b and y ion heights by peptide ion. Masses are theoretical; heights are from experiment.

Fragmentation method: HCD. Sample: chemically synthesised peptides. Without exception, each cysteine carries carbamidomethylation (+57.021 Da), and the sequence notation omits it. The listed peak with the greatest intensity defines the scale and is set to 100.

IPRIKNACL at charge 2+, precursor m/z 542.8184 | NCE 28
132.102 : 2 [y(1)]; 211.144 : 1 [b(2)]; 292.133 : 29 [y(2)]; 361.737 : 1 [b(6)++]; 363.170 : 4 [y(3)]; 367.245 : 5 [b(3)]
397.256 : 8 [b(7)++]; 437.750 : 2 [y(7)++]; 477.271 : 52 [b(8)++]; 480.329 : 4 [b(4)]; 486.276 : 100 [y(8)++]; 605.308 : 3 [y(5)]
608.424 : 17 [b(5)]; 718.392 : 4 [y(6)]; 722.467 : 13 [b(6)]; 793.504 : 28 [b(7)]; 874.493 : 4 [y(7)]; 953.535 : 4 [b(8)]
971.545 : 15 [y(8)]

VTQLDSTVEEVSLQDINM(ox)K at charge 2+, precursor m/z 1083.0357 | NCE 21
408.191 : 60 [y(3)]; 636.302 : 40 [y(5)]; 764.361 : 40 [y(6)]; 844.441 : 40 [b(8)]; 877.445 : 40 [y(7)]; 964.477 : 100 [y(8)]
1063.545 : 40 [y(9)]; 1102.526 : 20 [b(10)]; 1192.588 : 20 [y(10)]; 1201.595 : 40 [b(11)]; 1321.630 : 60 [y(11)]; 1420.699 : 20 [y(12)]
1608.779 : 20 [y(14)]

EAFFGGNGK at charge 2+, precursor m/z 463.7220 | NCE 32
147.113 : 3 [y(1)]; 201.087 : 21 [b(2)]; 204.134 : 12 [y(2)]; 290.148 : 8 [y(6)++]; 318.177 : 7 [y(3)]; 348.155 : 4 [b(3)]
363.682 : 3 [y(7)++]; 375.199 : 13 [y(4)]; 432.220 : 100 [y(5)]; 579.289 : 47 [y(6)]; 726.357 : 15 [y(7)]; 797.394 : 2 [y(8)]

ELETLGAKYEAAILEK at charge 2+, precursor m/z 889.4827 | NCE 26
147.113 : 43 [y(1)]; 243.134 : 21 [b(2)]; 276.155 : 53 [y(2)]; 372.177 : 16 [b(3)]; 389.239 : 90 [y(3)]; 473.224 : 23 [b(4)]
502.324 : 15 [y(4)]; 573.361 : 5 [y(5)]; 586.308 : 17 [b(5)]; 596.832 : 5 [y(11)++]; 603.306 : 8 [b(11)++]; 638.825 : 22 [b(12)++]
644.398 : 16 [y(6)]; 653.374 : 7 [y(12)++]; 695.367 : 8 [b(13)++]; 703.898 : 55 [y(13)++]; 714.367 : 25 [b(7)]; 751.909 : 5 [b(14)++]
768.419 : 41 [y(14)++]; 773.440 : 6 [y(7)]; 816.430 : 5 [b(15)++]; 824.961 : 14 [y(15)++]; 936.504 : 58 [y(8)]; 1005.525 : 7 [b(9)]
1064.599 : 28 [y(9)]; 1135.636 : 18 [y(10)]; 1192.657 : 100 [y(11)]; 1205.605 : 6 [b(11)]; 1276.642 : 29 [b(12)]; 1305.741 : 18 [y(12)]
1389.726 : 26 [b(13)]; 1406.789 : 19 [y(13)]

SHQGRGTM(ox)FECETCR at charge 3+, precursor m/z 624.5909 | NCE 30
175.119 : 6 [y(1)]; 225.098 : 78 [b(2)]; 335.150 : 4 [y(2)]; 353.157 : 10 [b(3)]; 362.678 : 4 [b(7)++]; 363.139 : 1 [y(5)++]
436.197 : 15 [y(3)]; 509.730 : 5 [b(9)++]; 565.240 : 9 [y(4)]; 574.251 : 22 [b(10)++]; 654.266 : 2 [b(11)++]; 718.788 : 2 [b(12)++]
725.271 : 23 [y(5)]; 731.797 : 1 [y(11)++]; 760.308 : 38 [y(12)++]; 824.337 : 100 [y(13)++]; 854.313 : 11 [y(6)]; 871.384 : 1 [b(8)]
1001.382 : 9 [y(7)]; 1018.452 : 2 [b(9)]; 1147.495 : 1 [b(10)]

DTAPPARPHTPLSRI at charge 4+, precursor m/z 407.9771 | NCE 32
132.102 : 1 [y(1)]; 217.082 : 10 [b(2)]; 293.190 : 13 [y(5)++]; 343.713 : 2 [y(6)++]; 375.235 : 7 [y(3)]; 415.579 : 5 [y(11)+++]
447.930 : 34 [y(12)+++]; 488.319 : 6 [y(4)]; 574.338 : 5 [y(10)++]; 585.372 : 17 [y(5)]; 622.865 : 100 [y(11)++]; 671.391 : 8 [y(12)++]
686.420 : 1 [y(6)]; 920.531 : 3 [y(8)]

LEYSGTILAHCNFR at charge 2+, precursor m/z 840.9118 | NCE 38
175.119 : 30 [y(1)]; 243.134 : 78 [b(2)]; 322.187 : 16 [y(2)]; 436.230 : 5 [y(3)]; 596.261 : 42 [y(4)]; 638.317 : 4 [y(11)++]
733.320 : 65 [y(5)]; 804.357 : 100 [y(6)]; 917.441 : 85 [y(7)]; 1030.525 : 31 [y(8)]; 1131.573 : 16 [y(9)]; 1188.594 : 32 [y(10)]
1275.626 : 42 [y(11)]; 1438.690 : 10 [y(12)]

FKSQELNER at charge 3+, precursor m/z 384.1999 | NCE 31
175.119 : 42 [y(1)]; 209.606 : 1 [y(3)++]; 266.148 : 1 [y(4)++]; 276.171 : 12 [b(2)]; 304.162 : 42 [y(2)]; 310.656 : 3 [b(5)++]
418.204 : 100 [y(3)]; 491.261 : 7 [b(4)]; 502.262 : 10 [y(8)++]; 531.289 : 33 [y(4)]; 620.304 : 12 [b(5)]; 660.331 : 9 [y(5)]
788.390 : 3 [y(6)]; 875.422 : 6 [y(7)]

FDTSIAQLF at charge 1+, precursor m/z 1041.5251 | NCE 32
166.086 : 59 [y(1)]; 263.103 : 100 [b(2)]; 279.170 : 52 [y(2)]; 364.150 : 98 [b(3)]; 407.229 : 17 [y(3)]; 451.182 : 63 [b(4)]
478.266 : 9 [y(4)]; 564.266 : 44 [b(5)]; 635.304 : 54 [b(6)]; 763.362 : 37 [b(7)]; 876.446 : 31 [b(8)]